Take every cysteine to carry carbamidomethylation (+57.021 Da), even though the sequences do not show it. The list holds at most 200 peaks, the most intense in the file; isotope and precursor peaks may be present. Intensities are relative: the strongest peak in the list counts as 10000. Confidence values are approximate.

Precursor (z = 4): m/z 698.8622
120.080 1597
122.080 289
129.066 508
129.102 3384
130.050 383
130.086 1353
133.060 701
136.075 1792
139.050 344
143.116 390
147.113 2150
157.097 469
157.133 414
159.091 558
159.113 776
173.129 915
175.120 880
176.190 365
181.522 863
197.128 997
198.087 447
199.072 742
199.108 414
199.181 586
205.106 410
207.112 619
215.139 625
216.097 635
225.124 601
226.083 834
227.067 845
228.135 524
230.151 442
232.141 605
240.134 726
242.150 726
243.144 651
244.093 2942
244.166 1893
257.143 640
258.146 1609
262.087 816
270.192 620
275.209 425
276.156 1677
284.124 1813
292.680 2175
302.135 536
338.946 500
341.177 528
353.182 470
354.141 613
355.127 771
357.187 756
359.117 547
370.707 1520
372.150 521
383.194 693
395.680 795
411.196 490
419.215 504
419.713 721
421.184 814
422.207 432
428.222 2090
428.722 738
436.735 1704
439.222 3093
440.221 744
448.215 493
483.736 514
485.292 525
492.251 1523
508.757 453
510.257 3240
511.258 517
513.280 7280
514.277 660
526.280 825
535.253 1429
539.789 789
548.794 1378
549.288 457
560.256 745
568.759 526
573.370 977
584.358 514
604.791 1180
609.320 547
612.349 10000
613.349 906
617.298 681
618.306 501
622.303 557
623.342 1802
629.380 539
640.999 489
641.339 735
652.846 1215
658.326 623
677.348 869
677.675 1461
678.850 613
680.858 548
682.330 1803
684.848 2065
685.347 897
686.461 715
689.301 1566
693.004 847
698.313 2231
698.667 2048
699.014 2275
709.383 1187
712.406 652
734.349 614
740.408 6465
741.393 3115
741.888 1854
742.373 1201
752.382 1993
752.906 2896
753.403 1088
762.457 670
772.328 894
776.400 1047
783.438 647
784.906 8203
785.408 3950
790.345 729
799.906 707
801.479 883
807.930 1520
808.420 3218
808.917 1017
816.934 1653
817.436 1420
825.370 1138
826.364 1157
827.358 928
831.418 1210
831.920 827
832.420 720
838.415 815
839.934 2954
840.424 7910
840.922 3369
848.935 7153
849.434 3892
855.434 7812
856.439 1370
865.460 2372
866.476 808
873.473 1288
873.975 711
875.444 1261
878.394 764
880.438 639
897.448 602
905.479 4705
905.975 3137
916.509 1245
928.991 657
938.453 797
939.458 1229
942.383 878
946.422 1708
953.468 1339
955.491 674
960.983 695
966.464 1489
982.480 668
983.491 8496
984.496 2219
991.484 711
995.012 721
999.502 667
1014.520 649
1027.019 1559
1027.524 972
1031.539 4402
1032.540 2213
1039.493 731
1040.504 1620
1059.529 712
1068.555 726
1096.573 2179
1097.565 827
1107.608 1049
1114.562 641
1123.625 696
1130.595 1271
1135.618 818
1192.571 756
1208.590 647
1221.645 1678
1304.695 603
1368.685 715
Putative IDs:
  LRNEVQDQLQSLM[Oxidation]NNKLEIAYEK (0.99)
Mods: oxidation on M13 | Chemical formula: C119H198N34O41S | Calculated monoisotopic mass: 2791.4174 Da | Error: +0.8 ppm | From protein: SLH domain-containing protein (KIW84_012805, A0A9D5BIE7) | Protein's organism: Pisum sativum | Neutral mass: 2791.420 Da | Residues the ladder does not order: L1-R2, N3-E4, N15-K16
Peak labels:
129.102	y1-H2O
130.086	y1-NH3
136.075	immonium Y
147.113	y1
198.087	internal-QS-H2O
216.097	internal-QS
226.083	internal-NE-H2O
228.135	internal-VQ
242.150	internal-QL
243.144	internal-NK
244.093	internal-NE
257.143	b4++
258.146	y2-H2O
262.087	internal-M[Oxidation]N
270.192	b2
276.156	y2
357.187	internal-NNK
370.707	b6++
372.150	internal-QDQ
419.215	b7-H2O++
419.713	b7-NH3++
428.222	b7++
428.722	b7++ isotope
439.222	y3
440.221	y3 isotope
483.736	b8-NH3++
492.251	b8++
510.257	y4
511.258	y4 isotope
513.280	b4
539.789	b9-H2O++
548.794	b9++
584.358	a5
612.349	b5
613.349	b5 isotope
623.342	y5
652.846	y11-CH4SO++
684.848	y11++
685.347	y11++ isotope
740.408	b6
741.393	y12++
741.888	y12++ isotope
752.382	y6
752.906	y13-CH4SO++
753.403	y13-CH4SO++ isotope
776.400	y13-NH3++
784.906	y13++
785.408	y13++ isotope
816.934	y14-CH4SO++
817.436	y14-CH4SO++ isotope
838.415	b7-NH3
839.934	y14-H2O++
840.424	y14-NH3++
840.922	y14-NH3++ isotope
848.935	y14++
849.434	y14++ isotope
855.434	b7
856.439	b7 isotope
865.460	y7
873.473	y15-CH4SO++
873.975	y15-CH4SO++ isotope
905.479	y15++
905.975	y15++ isotope
955.491	b16-H2O++
960.983	y16-NH3++
966.464	b8-NH3
983.491	b8
984.496	b8 isotope
1027.019	y17++
1027.524	y17++ isotope
1096.573	b9
1107.608	y9
1221.645	y10
1304.695	y11-CH4SO
1368.685	y11

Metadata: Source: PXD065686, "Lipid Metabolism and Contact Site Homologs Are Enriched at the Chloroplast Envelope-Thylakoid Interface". Sample species: Lathyrus oleraceus. Conditions of this sample: material: chloroplast membrane fraction; extract: sucrose gradient membrane fraction, in-gel tryptic digest. The peptides result from digestion with trypsin. The measurements were made on Orbitrap Eclipse.